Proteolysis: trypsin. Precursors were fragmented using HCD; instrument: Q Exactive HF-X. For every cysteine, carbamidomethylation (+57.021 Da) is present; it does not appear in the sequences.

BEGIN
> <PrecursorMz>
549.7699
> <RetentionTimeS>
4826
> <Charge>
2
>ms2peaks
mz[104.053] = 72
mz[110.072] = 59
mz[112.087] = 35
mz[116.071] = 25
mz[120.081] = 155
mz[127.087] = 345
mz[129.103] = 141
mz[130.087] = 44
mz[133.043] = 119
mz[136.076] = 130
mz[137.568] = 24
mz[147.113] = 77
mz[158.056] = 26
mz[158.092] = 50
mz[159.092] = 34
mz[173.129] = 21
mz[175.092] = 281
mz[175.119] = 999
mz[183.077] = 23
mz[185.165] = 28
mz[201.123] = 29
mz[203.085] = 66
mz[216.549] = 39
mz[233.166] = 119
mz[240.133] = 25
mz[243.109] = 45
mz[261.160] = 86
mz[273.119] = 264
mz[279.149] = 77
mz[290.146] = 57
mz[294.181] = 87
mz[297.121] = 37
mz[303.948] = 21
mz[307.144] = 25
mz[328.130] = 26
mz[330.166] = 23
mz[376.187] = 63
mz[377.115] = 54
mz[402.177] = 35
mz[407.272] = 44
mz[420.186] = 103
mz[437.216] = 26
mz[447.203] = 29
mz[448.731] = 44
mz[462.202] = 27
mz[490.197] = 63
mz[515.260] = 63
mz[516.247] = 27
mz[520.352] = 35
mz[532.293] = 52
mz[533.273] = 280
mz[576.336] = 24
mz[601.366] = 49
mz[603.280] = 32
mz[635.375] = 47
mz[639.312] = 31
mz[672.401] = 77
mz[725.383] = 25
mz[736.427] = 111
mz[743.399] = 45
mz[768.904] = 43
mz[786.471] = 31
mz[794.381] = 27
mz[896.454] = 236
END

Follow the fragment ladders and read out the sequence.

The neutral mass is 1097.525 Da for the 2+ precursor at m/z 549.7699.

From a start of water plus a proton (19.018), the y ions read from the C-terminal end:
y1 147.113: +128.095 = K
y2 294.181: +147.068 = F
y4 520.352: +226.171 = tentatively L/I + L/I
y5 635.375: +115.023 = D
y6 736.427: +101.052 = T
y7 896.454: +160.027 = C(+57.02)
From the final y ion to the whole peptide (MH+): 202.08 = a gap, perhaps A + M, or D + S, or T + T

That gives [202.08 Da]CTD[226.171 Da]FK; these steps do not settle the rest.

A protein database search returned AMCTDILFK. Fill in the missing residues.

AM accounts for the 202.08 gap (calc. 202.078).
IL accounts for the 226.171 gap (calc. 226.168).
Peptide mass: 1097.525 Da (calculated).

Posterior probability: 0.99
Assigned peaks: y1 at 147.113, y2 at 294.181, y4 at 520.352, y5 at 635.375, y6 at 736.427, y7 at 896.454, y7++ at 448.731, b2 at 203.085, y1-H2O at 129.103, y1-NH3 at 130.087, a2 at 175.092, internal-TDI at 330.166, internal-CTD at 377.115, internal-CTDI at 490.197, immonium M at 104.053, immonium F at 120.081, immonium C(cam) at 133.043